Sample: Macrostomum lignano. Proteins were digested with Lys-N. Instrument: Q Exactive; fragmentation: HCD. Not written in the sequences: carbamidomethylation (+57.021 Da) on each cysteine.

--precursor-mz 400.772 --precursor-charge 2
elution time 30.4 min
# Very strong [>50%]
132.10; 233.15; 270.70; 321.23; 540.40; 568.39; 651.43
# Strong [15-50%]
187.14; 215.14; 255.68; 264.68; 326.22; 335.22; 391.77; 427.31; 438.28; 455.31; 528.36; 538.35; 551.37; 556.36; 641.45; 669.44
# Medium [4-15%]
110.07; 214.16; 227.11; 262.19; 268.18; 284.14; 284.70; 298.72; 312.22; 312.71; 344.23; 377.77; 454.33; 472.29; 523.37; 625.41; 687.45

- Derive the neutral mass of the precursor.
  By the relation M = (m/z − 1.00728) × 2, M is 799.529 Da.

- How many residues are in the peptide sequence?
  Its length is 7 residues.

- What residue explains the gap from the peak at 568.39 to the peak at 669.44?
  The step is 101.05; threonine (T) has residue mass 101.05 and matches it.

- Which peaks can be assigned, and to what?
  132.10 = y1, 233.15 = y2, 455.31 = b4, 568.39 = b5, 284.70 = b5++, 669.44 = b6, 335.22 = b6++, 215.14 = y2-H2O, 268.18 = b2-NH3, 438.28 = b4-NH3, 551.37 = b5-NH3, 651.43 = b6-H2O, 326.22 = b6-H2O++, 427.31 = a4, 540.40 = a5, 641.45 = a6, 391.77 = precursor-H2O++

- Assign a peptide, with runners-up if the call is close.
  KRGILTL (confidence 90%)

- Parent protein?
  Sulfotransfer_1 domain-containing protein (A0A1I8G819), residues 680 to 686; it is shared, with other genes numbering 19.

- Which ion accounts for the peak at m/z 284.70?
  The identity of the m/z 284.70 peak is b5++: the first 5 residues (KRGIL), charge 2+.

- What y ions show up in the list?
  y1 and y2.